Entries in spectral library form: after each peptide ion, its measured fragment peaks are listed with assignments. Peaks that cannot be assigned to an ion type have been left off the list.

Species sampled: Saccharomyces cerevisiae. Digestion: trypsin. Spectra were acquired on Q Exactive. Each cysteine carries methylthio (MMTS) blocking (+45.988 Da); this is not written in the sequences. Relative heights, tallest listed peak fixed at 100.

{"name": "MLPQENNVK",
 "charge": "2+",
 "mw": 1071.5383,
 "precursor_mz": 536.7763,
 "mass_to_charge": [84.045, 84.081, 86.097, 102.055, 104.053, 129.102, 130.086, 147.113, 217.136, 406.201, 414.713, 603.307, 682.315, 731.367, 828.422],
 "rel_int": [6, 60, 100, 23, 6, 98, 40, 77, 52, 5, 37, 9, 5, 12, 27],
 "ann": ["imm E-H2O", "imm K-NH3", "imm L/I", "imm E", "imm M", "y1-H2O", "y1-NH3", "y1", "a2", "y7-NH3^2", "y7^2", "y5", "int PQENNV", "y6", "y7"]}
Confidence: almost certain, 98%

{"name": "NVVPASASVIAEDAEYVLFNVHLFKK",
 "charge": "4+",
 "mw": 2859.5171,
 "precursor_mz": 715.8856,
 "mass_to_charge": [214.118, 256.128, 275.207, 313.186, 316.114, 327.165, 422.274, 481.278, 672.412, 708.361, 885.534, 926.485, 961.998, 1018.536, 1032.591, 1145.691, 1244.757, 1407.822],
 "rel_int": [100, 17, 16, 66, 30, 20, 16, 15, 22, 19, 24, 22, 22, 19, 66, 86, 53, 50],
 "ann": ["b2", "int PAS", "y2", "b3", "int AED", "int PASA", "y3", "b5", "y5", "b8-H2O", "y7", "y15^2", "y16^2", "y17^2", "y8", "y9", "y10", "y11"]}
Confidence: almost certain, 99%

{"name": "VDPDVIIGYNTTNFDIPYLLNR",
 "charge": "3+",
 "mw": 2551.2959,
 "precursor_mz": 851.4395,
 "mass_to_charge": [175.119, 183.148, 185.092, 211.143, 213.086, 215.101, 216.098, 227.175, 233.128, 261.123, 284.159, 289.162, 312.154, 377.142, 388.225, 402.244, 425.238, 427.183, 515.327, 526.251, 538.323, 639.334, 678.390, 752.417, 758.414, 775.443, 888.526, 972.502, 1003.555, 1150.623, 1264.652, 1365.714],
 "rel_int": [6, 5, 3, 2, 20, 5, 6, 5, 3, 5, 3, 6, 23, 3, 8, 7, 17, 9, 12, 14, 6, 16, 8, 3, 6, 100, 16, 2, 19, 7, 10, 8],
 "ann": ["y1", "int IP-CO", "int DP-CO", "int IP", "int DP", "b2", "int NT", "int II", "int PY-CO", "int PY", "a3", "y2", "b3", "int NFD", "y6^2", "y3", "int PDVI", "b4", "y4", "b5", "int PDVII", "b6", "y5", "b7", "y6-NH3", "y6", "y7", "b9", "y8", "y9", "y10", "y11"]}
Confidence: almost certain, 99%

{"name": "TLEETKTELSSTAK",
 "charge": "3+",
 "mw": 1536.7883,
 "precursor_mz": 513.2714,
 "mass_to_charge": [129.102, 130.086, 147.112, 187.143, 197.127, 201.123, 213.086, 215.138, 218.148, 230.149, 231.096, 241.081, 243.132, 259.091, 319.195, 406.229, 493.257, 524.287, 533.288, 588.804, 606.339, 653.326, 662.332, 735.379, 836.432, 964.523, 1065.570],
 "rel_int": [57, 15, 21, 100, 2, 8, 2, 17, 3, 10, 3, 3, 2, 3, 3, 3, 12, 2, 3, 8, 9, 17, 18, 9, 23, 4, 4],
 "ann": ["y1-H2O", "y1-NH3", "y1", "a2", "b2-H2O", "y2-NH3", "int ET-H2O", "b2", "y2", "int TK", "int ET", "int EE-H2O", "int LE", "int EE", "y3", "y4", "y5", "y10-H2O^2", "y10^2", "y11-H2O^2", "y6", "y12-H2O^2", "y12^2", "y7", "y8", "y9", "y10"]}
Confidence: almost certain, 99%

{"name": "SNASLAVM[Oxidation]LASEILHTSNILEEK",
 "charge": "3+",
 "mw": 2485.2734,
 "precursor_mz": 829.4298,
 "mass_to_charge": [173.128, 185.055, 199.179, 201.123, 202.082, 227.175, 233.131, 243.133, 247.111, 254.149, 255.109, 258.145, 261.126, 272.160, 273.118, 276.154, 318.147, 330.165, 332.160, 342.139, 343.124, 343.198, 360.150, 387.186, 401.200, 405.197, 431.232, 455.224, 473.236, 518.279, 792.407, 832.438, 848.952, 890.477, 890.981, 922.472, 933.489, 972.007, 975.528, 1007.521, 1070.541, 1107.589, 1183.621, 1296.725, 1425.747, 1512.778, 1583.822],
 "rel_int": [8, 7, 28, 8, 100, 14, 5, 5, 7, 15, 7, 17, 6, 9, 42, 15, 22, 5, 7, 24, 9, 5, 17, 7, 7, 6, 6, 18, 6, 25, 6, 19, 7, 6, 9, 15, 27, 17, 7, 9, 48, 5, 40, 8, 16, 28, 19],
 "ann": ["int SL-CO", "b2-NH3", "int IL-CO", "int SL", "b2", "int IL", "int M[Oxidation]L-CO", "int EI", "int VM[Oxidation]", "int ASL-H2O", "b3-H2O", "y2-H2O", "int M[Oxidation]L", "int ASL", "b3", "y2", "int AVM[Oxidation]", "int SEI", "int M[Oxidation]LA", "b4-H2O", "b4-NH3", "int ASLA", "b4", "y3-H2O", "int LASE", "y3", "int LAVM[Oxidation]", "b5-H2O", "b5", "y4", "y14^2", "y7", "y15^2", "y16-CH4SO^2", "y16-CH4SO^2 iso1", "y16^2", "y8", "y17^2", "y18-CH4SO^2", "y18^2", "y9", "y20^2", "y10", "y11", "y12", "y13", "y14"]}
Confidence: almost certain, 99%